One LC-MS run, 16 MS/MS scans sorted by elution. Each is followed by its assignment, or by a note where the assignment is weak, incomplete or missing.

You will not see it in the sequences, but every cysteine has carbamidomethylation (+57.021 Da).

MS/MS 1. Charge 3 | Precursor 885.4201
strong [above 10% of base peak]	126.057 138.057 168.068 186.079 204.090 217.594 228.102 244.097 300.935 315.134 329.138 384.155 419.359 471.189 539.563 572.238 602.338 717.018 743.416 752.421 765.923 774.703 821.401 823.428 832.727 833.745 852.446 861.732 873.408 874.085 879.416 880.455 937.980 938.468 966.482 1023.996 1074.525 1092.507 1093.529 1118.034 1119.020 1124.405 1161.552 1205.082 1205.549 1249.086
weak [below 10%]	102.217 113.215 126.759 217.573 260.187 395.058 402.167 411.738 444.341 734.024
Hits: unassigned

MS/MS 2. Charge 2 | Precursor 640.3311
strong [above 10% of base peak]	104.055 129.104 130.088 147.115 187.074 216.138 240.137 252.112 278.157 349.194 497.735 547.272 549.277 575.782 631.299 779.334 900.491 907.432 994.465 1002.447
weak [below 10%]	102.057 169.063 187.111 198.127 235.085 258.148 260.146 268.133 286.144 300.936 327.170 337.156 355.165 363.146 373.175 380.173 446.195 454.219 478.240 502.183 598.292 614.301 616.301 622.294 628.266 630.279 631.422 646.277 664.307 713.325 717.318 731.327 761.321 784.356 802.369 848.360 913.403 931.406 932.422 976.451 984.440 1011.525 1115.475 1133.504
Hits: unknown

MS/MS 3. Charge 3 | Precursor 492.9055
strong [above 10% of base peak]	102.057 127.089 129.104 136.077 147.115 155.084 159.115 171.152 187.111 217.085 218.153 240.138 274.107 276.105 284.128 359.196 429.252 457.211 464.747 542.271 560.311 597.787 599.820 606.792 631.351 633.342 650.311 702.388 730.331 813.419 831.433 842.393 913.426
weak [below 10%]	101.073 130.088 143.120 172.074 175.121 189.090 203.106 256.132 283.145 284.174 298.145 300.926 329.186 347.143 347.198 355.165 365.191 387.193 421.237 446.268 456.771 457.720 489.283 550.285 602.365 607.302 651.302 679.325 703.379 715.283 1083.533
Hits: none found

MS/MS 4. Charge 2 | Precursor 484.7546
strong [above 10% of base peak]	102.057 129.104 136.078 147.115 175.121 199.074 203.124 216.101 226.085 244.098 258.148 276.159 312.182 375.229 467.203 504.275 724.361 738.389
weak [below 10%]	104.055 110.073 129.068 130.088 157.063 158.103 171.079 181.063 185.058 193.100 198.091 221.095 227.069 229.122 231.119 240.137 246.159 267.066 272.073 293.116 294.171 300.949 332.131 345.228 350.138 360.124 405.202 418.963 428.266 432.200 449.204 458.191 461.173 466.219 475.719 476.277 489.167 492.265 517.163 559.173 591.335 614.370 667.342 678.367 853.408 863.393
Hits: {"MVATYQQK": 0.40}
Marked peaks:
  147.115 y1
  203.124 a2
  738.389 y6
  258.148 y2-NH3
  136.078 immonium Y
  130.088 y1-NH3
  667.342 y5
  231.119 b2
  104.055 immonium M

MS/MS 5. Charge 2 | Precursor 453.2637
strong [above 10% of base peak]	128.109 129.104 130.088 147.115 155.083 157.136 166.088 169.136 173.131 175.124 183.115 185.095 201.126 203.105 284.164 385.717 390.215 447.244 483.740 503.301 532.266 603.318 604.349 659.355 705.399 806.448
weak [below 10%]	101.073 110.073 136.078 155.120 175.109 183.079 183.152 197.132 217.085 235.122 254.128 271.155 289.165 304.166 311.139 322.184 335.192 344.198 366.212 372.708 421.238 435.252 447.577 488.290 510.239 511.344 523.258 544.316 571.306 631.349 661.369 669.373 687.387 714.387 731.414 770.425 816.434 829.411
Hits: {"VTTTLTNR": 0.99}
Modified residues: none | Monoisotopic mass: 904.4978 Da | Intensity explained: 47% | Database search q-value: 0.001
Marked peaks:
  705.399 y6
  173.131 a2
  604.349 y5
  503.301 y4
  201.126 b2
  806.448 y7
  390.215 y3
  183.115 b2-H2O
  175.124 y1
  185.095 internal-TT-H2O
  284.164 b3-H2O
  203.105 internal-TT
  271.155 y2-H2O
  344.198 y6-H2O 2+
  175.109 internal-TT-CO
  289.165 y2
  687.387 y6-H2O

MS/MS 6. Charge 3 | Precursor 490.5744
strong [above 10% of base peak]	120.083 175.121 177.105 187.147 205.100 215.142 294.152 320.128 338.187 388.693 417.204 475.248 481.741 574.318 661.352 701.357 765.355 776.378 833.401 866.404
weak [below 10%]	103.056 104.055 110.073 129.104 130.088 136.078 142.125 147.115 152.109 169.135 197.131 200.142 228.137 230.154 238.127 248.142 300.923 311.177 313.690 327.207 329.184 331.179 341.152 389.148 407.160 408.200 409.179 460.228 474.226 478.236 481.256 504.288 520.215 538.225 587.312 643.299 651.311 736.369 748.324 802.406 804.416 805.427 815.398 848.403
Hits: {"(+42.01)-M(+15.99)SLLTTLNEDM(+15.99)K": 0.85}
Modified residues: acetylation on the N-terminus, oxidation on M1 and oxidation on M11 | Monoisotopic mass: 1468.6789 Da | Intensity explained: 17% | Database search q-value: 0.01
Marked peaks:
  765.355 y6
  866.404 y7
  701.357 y6-CH4SO
  294.152 y2
  129.104 y1-H2O
  538.225 y4
  409.179 y3
  802.406 y7-CH4SO
  147.115 y1
  748.324 y6-NH3
  474.226 y4-CH4SO
  104.055 immonium M
  520.215 y4-H2O
  230.154 y2-CH4SO
  130.088 y1-NH3

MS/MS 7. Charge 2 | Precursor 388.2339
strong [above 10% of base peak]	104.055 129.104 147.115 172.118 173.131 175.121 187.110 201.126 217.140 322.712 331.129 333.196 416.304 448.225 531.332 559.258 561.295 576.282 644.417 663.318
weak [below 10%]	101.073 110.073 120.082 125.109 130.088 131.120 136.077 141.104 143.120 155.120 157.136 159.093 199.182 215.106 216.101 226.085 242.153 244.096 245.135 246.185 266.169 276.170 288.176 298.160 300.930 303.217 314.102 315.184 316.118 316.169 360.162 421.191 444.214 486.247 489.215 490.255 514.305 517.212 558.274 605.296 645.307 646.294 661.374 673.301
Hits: unassigned

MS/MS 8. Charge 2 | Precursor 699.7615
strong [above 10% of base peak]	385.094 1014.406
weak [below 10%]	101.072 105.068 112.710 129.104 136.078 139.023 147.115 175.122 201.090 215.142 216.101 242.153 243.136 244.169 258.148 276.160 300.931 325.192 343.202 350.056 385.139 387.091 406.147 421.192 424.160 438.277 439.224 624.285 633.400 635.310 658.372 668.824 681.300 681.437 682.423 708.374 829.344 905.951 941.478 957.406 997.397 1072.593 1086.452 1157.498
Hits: unassigned

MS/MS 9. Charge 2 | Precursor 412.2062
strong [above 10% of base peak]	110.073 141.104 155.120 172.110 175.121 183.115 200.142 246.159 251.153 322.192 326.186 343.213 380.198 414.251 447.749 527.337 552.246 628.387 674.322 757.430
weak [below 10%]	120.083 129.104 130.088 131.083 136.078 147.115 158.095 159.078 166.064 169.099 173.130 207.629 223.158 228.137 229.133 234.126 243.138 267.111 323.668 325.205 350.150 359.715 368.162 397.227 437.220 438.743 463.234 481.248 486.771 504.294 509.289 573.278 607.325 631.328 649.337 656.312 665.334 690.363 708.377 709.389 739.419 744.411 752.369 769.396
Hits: {"LASDDFR": 0.60}
Marked peaks:
  175.121 y1
  322.192 y2
  552.246 y4
  120.083 immonium F
  437.220 y3
  158.095 y1-NH3

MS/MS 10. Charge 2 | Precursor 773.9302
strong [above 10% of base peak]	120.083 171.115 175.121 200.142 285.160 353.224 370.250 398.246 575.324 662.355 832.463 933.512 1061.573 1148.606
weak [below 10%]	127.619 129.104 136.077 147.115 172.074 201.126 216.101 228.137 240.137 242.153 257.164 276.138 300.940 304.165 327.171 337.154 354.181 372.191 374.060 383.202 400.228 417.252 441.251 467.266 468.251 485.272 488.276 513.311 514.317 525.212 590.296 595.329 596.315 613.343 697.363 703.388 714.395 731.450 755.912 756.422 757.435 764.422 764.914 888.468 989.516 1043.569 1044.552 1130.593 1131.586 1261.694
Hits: unidentified

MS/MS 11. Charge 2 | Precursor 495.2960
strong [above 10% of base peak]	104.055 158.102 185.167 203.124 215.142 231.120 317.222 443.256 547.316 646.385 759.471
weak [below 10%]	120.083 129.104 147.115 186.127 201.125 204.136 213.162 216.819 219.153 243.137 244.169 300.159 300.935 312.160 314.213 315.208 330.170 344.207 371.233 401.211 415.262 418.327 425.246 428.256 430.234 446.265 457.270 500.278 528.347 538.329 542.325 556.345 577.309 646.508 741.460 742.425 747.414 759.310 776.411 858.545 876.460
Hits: {"MVLEELKK": 0.50}
Marked peaks:
  203.124 a2
  759.471 y6
  231.120 b2
  646.385 y5
  104.055 immonium M
  185.167 internal-VL-CO
  858.545 y7
  213.162 internal-VL
  344.207 b3
  129.104 y1-H2O
  147.115 y1
  741.460 y6-H2O
  371.233 y6-H2O 2+
  500.278 internal-EELK
Another precursor seems to contribute: LEGLFDAPK/2 at m/z 495.28, with b2 243.137, y2 244.169, b3 300.159, y3 315.208, y4 430.234, y5 577.309, y7 747.414, y8 876.460

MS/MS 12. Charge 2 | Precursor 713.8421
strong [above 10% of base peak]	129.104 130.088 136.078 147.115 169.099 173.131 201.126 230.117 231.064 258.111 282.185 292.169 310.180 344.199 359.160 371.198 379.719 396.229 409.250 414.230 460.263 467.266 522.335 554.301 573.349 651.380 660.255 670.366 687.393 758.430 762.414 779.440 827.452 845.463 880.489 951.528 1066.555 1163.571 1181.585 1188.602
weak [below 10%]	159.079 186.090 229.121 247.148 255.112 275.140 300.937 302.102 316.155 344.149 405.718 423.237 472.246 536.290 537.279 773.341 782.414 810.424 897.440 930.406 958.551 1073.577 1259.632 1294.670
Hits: none found

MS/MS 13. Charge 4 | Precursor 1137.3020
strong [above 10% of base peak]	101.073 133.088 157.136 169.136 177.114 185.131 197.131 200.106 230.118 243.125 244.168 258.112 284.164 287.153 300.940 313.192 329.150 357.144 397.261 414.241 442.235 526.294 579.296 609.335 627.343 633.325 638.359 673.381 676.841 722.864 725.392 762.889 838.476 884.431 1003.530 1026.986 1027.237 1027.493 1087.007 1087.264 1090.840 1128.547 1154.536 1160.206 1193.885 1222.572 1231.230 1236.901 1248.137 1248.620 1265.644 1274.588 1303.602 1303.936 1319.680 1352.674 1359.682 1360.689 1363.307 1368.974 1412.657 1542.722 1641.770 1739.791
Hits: no peptide assigned

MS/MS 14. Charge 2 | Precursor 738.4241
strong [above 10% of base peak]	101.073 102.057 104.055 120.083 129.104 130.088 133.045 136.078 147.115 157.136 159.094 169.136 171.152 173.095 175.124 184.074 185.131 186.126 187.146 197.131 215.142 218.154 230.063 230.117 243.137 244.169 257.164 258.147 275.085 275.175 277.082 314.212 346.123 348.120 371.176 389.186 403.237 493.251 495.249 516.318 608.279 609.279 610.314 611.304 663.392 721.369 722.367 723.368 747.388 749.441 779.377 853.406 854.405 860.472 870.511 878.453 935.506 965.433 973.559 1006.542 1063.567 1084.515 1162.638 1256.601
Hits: {"TLVVGAGEGGSIFLR": 0.90}
Modified residues: none | Monoisotopic mass: 1474.8144 Da | Intensity explained: 32% | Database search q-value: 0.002
Marked peaks:
  215.142 b2
  1063.567 y11
  314.212 b3
  187.146 a2
  1162.638 y12
  935.506 y9
  197.131 b2-H2O
  749.441 y7
  860.472 y8-H2O
  120.083 immonium F
  1006.542 y10
  102.057 immonium E
  258.147 internal-GSI
  175.124 y1

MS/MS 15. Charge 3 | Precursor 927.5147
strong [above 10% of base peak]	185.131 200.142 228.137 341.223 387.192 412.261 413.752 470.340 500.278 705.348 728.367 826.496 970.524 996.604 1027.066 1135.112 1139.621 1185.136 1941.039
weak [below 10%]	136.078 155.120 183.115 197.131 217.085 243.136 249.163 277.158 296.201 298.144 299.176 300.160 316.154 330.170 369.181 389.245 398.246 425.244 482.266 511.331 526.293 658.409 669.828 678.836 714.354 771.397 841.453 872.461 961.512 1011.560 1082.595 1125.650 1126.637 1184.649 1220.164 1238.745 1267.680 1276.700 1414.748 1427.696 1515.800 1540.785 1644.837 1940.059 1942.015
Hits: unidentified

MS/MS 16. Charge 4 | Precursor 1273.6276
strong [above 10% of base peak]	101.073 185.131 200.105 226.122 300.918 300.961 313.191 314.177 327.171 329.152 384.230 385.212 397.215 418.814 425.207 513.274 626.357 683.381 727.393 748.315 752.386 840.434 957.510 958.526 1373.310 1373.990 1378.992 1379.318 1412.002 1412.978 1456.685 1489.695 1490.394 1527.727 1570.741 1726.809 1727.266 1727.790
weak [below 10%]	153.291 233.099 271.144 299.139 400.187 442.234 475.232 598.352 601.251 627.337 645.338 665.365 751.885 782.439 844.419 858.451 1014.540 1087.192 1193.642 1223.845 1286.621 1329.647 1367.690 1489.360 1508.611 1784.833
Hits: no reliable match

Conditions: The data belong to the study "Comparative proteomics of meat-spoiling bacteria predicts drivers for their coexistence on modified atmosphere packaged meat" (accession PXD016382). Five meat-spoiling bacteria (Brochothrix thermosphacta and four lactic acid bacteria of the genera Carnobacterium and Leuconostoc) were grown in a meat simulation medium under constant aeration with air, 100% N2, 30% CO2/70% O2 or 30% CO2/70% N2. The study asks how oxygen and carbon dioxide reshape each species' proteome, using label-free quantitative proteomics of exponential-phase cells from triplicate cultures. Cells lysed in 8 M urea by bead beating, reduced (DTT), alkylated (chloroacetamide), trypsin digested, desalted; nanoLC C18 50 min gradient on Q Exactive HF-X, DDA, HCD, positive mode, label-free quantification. Proteins were subjected to digestion with trypsin. The mass spectrometer used was Q Exactive HF-X, with HCD as the fragmentation method.